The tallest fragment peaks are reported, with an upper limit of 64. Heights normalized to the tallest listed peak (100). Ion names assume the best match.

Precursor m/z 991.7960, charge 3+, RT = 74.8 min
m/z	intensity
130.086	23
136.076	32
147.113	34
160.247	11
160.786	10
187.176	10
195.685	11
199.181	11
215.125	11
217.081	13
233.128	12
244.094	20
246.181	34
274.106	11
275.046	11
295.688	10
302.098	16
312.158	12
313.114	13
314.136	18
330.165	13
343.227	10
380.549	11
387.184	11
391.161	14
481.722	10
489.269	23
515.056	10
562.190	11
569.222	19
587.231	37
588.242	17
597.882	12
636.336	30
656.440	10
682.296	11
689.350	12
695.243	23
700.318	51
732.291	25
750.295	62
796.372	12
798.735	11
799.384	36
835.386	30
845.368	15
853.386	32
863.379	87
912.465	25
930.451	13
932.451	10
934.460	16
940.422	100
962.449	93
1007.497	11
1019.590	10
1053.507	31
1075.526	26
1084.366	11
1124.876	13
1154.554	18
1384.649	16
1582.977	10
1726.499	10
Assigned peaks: y1 = 147.113 | y2 = 246.181 | y4 = 489.269 | y5 = 636.336 | y6 = 796.372 | y7 = 853.386 | y8 = 940.422 | y9 = 1053.507 | y10 = 1154.554 | b7 = 750.295 | b8 = 863.379 | b9 = 962.449 | b10 = 1075.526 | y1-NH3 = 130.086 | y7-H2O = 835.386 | b7-H2O = 732.291 | b8-H2O = 845.368 | a2 = 233.128 | a9 = 934.460 | TD internal = 217.081 | NE internal = 244.094 | TDG internal = 274.106 | DGE internal = 302.098 | SEI-H2O internal = 312.158 | PTD internal = 314.136 | SEI internal = 330.165 | FNE internal = 391.161 | PTDGSE internal = 587.231 | imm. Y = 136.076
Likeliest peptide: YPTDGSEIVLLTDGEDNTISGC[+57.0215]FNEVK [0.99]
Chemical formula: C127H197N31O49S
Theoretical neutral mass: 2972.3597 Da
Matched intensity: 65%
Source protein: Calcium-activated chloride channel regulator 1 (CLCA1, A8K7I4)
Order not shown by the fragments: Y1-E7, L11-N17, N24-E25

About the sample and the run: Organism of origin: Homo sapiens. Sample conditions: clinical group: histologically normal; time: fetal; material: gut; extract: SDS-PAGE gel protein fractionation; method: gel fractionation, LTQ Orbitrap Velos; fraction: 09. Digestion: trypsin. These are HCD spectra.